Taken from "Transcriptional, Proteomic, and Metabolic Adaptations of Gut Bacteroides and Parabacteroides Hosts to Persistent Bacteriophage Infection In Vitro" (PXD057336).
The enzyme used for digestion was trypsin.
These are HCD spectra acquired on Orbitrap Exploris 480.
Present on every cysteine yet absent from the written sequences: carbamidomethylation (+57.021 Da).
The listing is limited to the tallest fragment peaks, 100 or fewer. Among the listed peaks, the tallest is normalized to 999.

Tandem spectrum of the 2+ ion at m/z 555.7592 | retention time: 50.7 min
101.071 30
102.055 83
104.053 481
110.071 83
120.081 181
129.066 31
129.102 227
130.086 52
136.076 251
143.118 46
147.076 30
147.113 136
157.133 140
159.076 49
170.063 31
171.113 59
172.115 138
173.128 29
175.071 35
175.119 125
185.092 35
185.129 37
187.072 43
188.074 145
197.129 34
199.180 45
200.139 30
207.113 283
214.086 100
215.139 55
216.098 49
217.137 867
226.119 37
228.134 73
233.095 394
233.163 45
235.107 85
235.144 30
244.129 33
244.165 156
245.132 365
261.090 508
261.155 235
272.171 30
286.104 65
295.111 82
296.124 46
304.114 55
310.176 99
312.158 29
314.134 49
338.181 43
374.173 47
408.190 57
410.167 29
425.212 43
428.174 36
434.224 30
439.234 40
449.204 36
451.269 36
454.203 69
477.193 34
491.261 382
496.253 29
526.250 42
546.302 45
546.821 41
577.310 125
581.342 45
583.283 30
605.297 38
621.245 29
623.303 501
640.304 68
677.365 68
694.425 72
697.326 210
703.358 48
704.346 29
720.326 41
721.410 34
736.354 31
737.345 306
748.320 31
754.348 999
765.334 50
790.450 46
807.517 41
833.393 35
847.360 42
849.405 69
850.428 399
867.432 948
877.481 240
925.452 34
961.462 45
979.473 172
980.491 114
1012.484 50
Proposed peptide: MEINPSEYK (confidence 0.99)
Molecular formula: C48H75N11O17S | Precursor mass error: -2.2 ppm | Explained intensity: 32% | Precursor neutral mass: 1109.504 Da | Residues the ladder does not order: S6-E7
Explained peaks: b2 (261.090) | y5 (623.303) | imm(M) (104.053) | y7 (850.428) | a2 (233.095) | y6 (737.345) | imm(Y) (136.076) | y1-H2O (129.102) | y8 (979.473) | y1 (147.113) | y2 (310.176) | imm(E) (102.055) | y1-NH3 (130.086) | int PSE (314.134) | b3 (374.173) | int PSE-H2O (296.124) | y8-H2O (961.462) | y4 (526.250) | y6-NH3 (720.326) | y5-H2O (605.297) | int NPSE (428.174) | y5++ (312.158)